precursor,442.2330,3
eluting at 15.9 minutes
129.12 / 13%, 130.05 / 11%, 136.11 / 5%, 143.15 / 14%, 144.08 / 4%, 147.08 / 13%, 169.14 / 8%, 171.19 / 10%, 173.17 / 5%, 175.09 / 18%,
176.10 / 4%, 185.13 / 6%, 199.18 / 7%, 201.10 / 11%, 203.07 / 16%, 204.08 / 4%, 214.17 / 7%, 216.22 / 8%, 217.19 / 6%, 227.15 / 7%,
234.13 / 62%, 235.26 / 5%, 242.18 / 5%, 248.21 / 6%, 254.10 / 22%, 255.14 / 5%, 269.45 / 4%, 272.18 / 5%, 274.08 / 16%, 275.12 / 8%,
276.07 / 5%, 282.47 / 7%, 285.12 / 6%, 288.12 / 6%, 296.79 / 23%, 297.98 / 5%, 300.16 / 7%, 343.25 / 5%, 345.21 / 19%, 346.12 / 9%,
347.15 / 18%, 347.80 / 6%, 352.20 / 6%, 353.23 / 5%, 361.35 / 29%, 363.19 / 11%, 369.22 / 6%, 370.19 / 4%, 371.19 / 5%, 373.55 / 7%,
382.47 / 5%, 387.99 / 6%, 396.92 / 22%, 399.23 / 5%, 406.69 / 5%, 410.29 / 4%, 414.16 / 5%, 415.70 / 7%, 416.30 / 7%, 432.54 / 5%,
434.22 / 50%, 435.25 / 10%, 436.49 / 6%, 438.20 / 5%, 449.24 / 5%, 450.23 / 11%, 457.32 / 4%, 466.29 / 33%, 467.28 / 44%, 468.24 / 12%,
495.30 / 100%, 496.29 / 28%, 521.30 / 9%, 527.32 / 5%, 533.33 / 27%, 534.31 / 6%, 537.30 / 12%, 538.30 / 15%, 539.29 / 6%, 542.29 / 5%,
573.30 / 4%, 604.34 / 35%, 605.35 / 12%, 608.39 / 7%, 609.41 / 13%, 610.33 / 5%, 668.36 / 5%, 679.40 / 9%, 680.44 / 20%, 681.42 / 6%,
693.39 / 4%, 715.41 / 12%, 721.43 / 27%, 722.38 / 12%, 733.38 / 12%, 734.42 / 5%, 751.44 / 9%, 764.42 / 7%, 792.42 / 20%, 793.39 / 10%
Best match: PRPSGPEAVAESK
P(correct): 0.99
Competing matches: n/a
Formula: C56H93N17O20 | Calculated mass: 1323.6783 Da | Matched intensity: 54% | Bond coverage: 10 of 12 | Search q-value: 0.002 | Protein match: Periaxin (Prx, O55103) | Organism: Mus musculus | Termini: one end was not made by the enzyme | Order not shown by the fragments: P1-R2, P3-S4
Interpreted peaks: 147.08 (y1); 234.13 (y2); 363.19 (y3); 434.22 (y4); 533.33 (y5); 604.34 (y6); 733.38 (y7); 415.70 (y8 2+); 254.10 (b2); 438.20 (b4); 495.30 (b5); 296.79 (b6 2+); 721.43 (b7); 361.35 (b7 2+); 792.42 (b8); 396.92 (b8 2+); 129.12 (y1-H2O); 345.21 (y3-H2O); 715.41 (y7-H2O); 537.30 (b11-H2O 2+); 467.28 (a5); 435.25 (y4 isotope); 496.29 (b5 isotope); 534.31 (y5 isotope); 605.35 (y6 isotope); 722.38 (b7 isotope); 734.42 (y7 isotope); 793.39 (b8 isotope)

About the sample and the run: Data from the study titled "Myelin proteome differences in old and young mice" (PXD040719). Sample: Mus musculus. The sample: strain: C57BL/6J; material: sciatic nerve myelin fraction (pooled nerves); extract: myelin isolated by sucrose gradient ultracentrifugation. Digestion of the proteins employed trypsin. Acquisition: HCD on Orbitrap Fusion Lumos. Fragments were measured at unit resolution, so match them within 0.5 m/z.